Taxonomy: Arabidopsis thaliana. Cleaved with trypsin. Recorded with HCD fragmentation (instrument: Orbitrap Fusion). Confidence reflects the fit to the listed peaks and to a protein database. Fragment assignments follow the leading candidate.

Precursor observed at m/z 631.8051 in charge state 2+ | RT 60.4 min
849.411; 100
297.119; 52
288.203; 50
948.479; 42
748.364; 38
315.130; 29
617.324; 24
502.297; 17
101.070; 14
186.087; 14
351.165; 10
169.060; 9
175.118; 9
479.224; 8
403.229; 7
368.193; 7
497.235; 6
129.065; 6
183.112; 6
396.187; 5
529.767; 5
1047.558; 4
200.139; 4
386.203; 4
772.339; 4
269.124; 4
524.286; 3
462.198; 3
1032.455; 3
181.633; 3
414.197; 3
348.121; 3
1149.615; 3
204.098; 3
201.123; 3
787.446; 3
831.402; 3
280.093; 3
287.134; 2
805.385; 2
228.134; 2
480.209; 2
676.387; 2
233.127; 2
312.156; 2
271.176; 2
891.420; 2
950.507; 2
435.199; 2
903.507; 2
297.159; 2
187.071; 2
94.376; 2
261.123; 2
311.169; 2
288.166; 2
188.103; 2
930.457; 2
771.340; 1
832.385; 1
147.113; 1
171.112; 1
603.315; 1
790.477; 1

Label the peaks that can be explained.
| m/z | ion |
|---|---|
| 175.118 | y1 |
| 288.203 | y2 |
| 403.229 | y3 |
| 502.297 | y4 |
| 617.324 | y5 |
| 748.364 | y6 |
| 849.411 | y7 |
| 948.479 | y8 |
| 187.071 | b2 |
| 315.130 | b3 |
| 414.197 | b4 |
| 271.176 | y2-NH3 |
| 386.203 | y3-NH3 |
| 831.402 | y7-H2O |
| 832.385 | y7-NH3 |
| 529.767 | y9-H2O²⁺ |
| 169.060 | b2-H2O |
| 297.119 | b3-H2O |
| 396.187 | b4-H2O |
| 497.235 | b5-H2O |
| 287.134 | a3 |
| 183.112 | VT-H2O internal |
| 186.087 | GQ internal |
| 200.139 | QV-CO internal |
| 201.123 | VT internal |
| 228.134 | QV internal |
| 348.121 | TMD internal |
| 101.070 | Imm-Q |

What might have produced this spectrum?
EGQVTMDVDLR
Match confidence: firm

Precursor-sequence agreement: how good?
The expected m/z is 631.8059, making the error -1.3 ppm.